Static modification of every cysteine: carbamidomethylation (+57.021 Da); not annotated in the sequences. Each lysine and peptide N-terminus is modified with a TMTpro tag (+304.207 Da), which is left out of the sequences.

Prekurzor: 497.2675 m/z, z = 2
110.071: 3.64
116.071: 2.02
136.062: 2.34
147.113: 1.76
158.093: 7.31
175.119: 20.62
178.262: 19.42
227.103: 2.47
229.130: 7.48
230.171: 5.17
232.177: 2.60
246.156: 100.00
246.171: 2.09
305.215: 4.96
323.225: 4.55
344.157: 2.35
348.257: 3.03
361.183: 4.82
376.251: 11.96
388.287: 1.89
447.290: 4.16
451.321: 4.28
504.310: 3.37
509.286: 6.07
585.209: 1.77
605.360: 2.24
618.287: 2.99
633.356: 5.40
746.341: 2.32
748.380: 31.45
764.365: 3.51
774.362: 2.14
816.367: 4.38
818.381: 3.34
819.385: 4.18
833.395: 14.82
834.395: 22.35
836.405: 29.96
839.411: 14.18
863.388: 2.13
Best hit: AAGEDAR
Est. probability: 99%
Also possible: none in contention
Mods: only the fixed ones
Molecular formula: C34[13C]7H69N11[15N]2O15
Precursor mass error: -0.7 ppm
Explained intensity: 56%
Bond coverage: 6 of 6
Annotation:
110.071: 3.64 [unassigned]
116.071: 2.02 [unassigned]
136.062: 2.34 [unassigned]
147.113: 1.76 [unassigned]
158.093: 7.31 [y1-NH3]
175.119: 20.62 [y1]
178.262: 19.42 [unassigned]
227.103: 2.47 [unassigned]
229.130: 7.48 [y2-NH3]
230.171: 5.17 [unassigned]
232.177: 2.60 [unassigned]
246.156: 100.00 [y2]
246.171: 2.09 [unassigned]
305.215: 4.96 [intact tag]
323.225: 4.55 [unassigned]
344.157: 2.35 [y3-NH3]
348.257: 3.03 [a1]
361.183: 4.82 [y3]
376.251: 11.96 [b1]
388.287: 1.89 [unassigned]
447.290: 4.16 [b2]
451.321: 4.28 [unassigned]
504.310: 3.37 [b3]
509.286: 6.07 [unassigned]
585.209: 1.77 [unassigned]
605.360: 2.24 [a4]
618.287: 2.99 [y6]
633.356: 5.40 [b4]
746.341: 2.32 [unassigned]
748.380: 31.45 [b5]
764.365: 3.51 [unassigned]
774.362: 2.14 [unassigned]
816.367: 4.38 [unassigned]
818.381: 3.34 [unassigned]
819.385: 4.18 [unassigned]
833.395: 14.82 [unassigned]
834.395: 22.35 [unassigned]
836.405: 29.96 [unassigned]
839.411: 14.18 [unassigned]
863.388: 2.13 [unassigned]

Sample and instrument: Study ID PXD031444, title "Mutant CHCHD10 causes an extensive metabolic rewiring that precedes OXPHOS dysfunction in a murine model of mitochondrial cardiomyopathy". Organism of origin: Mus musculus. Sample conditions: material: heart. Protein cleavage by trypsin. Acquisition: HCD on Orbitrap Fusion Lumos.